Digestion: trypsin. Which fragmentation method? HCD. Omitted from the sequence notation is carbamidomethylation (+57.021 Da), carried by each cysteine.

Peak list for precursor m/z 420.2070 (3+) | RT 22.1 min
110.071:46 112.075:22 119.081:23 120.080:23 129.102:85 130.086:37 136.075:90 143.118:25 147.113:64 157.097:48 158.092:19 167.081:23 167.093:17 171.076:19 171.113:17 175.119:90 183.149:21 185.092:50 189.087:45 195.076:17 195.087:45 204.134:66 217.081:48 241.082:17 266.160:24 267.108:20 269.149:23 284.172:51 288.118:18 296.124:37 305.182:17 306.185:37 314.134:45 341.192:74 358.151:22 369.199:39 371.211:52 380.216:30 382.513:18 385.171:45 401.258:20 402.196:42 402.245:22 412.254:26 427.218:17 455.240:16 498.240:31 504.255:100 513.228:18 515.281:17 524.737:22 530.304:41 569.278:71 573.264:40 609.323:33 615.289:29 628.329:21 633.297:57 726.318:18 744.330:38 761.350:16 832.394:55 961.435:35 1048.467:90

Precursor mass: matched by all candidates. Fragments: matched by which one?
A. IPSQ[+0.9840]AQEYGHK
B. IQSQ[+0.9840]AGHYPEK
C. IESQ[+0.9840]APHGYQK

Chosen: A (IPSQ[+0.9840]AQEYGHK).

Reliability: 0.99
Ions assigned: {"110.07": "imm. H", "129.10": "y1-18", "130.09": "y1-17", "136.08": "imm. Y", "147.11": "y1", "183.15": "a2", "266.16": "y2-18", "284.17": "y2", "288.12": "internal SQ[+0.9840]A", "296.12": "internal PSQ[+0.9840]-18", "314.13": "internal PSQ[+0.9840]", "341.19": "y3", "358.15": "internal YGH", "382.51": "y10^3", "385.17": "internal PSQ[+0.9840]A", "427.22": "b4", "504.26": "y4", "513.23": "internal PSQ[+0.9840]AQ", "524.74": "y9^2", "573.26": "y10^2", "615.29": "y5-18", "633.30": "y5", "744.33": "y6-17", "761.35": "y6", "832.39": "y7", "961.44": "y8", "1048.47": "y9"}